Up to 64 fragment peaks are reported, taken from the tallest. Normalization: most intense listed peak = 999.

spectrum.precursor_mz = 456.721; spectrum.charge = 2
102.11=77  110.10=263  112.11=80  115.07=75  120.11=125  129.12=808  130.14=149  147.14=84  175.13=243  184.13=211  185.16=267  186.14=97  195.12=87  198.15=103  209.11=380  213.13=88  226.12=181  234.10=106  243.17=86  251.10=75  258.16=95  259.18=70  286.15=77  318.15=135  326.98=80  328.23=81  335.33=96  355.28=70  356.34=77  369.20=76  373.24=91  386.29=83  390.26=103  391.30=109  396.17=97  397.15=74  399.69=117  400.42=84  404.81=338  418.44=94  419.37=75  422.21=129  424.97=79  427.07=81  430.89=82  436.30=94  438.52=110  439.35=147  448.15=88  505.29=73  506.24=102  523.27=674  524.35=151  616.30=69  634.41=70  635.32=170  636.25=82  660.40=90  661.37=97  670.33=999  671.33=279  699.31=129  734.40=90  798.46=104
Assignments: 175.13 y1 +R, 335.33 y2 +C[Carbamidomethyl], 436.30 y3 +T, 523.27 y4 +S, 670.33 y5 +F, 798.46 y6 +K, 399.69 y6++, 243.17 b2 +NK, 390.26 b3 +F, 318.15 y2-NH3, 505.29 y4-H2O, 506.24 y4-NH3, 226.12 b2-NH3, 373.24 b3-NH3, 120.11 imm F, 524.35 y4 iso1, 671.33 y5 iso1
Peptide: NKFSTC[Carbamidomethyl]R
Probability: 0.99
Molecular formula: C37H61N13O12S | Calculated mass: 911.4283 Da | Explained intensity: 38% | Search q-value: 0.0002 | Source protein: Cysteine-rich PDZ-binding protein (Cript, O70333) | Organism: Mus musculus | Neutral mass: 911.427 Da | Stretches of unproven order: none

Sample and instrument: Organism of origin: Mus musculus. Proteins were subjected to digestion with trypsin. Low-resolution MS/MS; allow 0.5 m/z on fragment masses.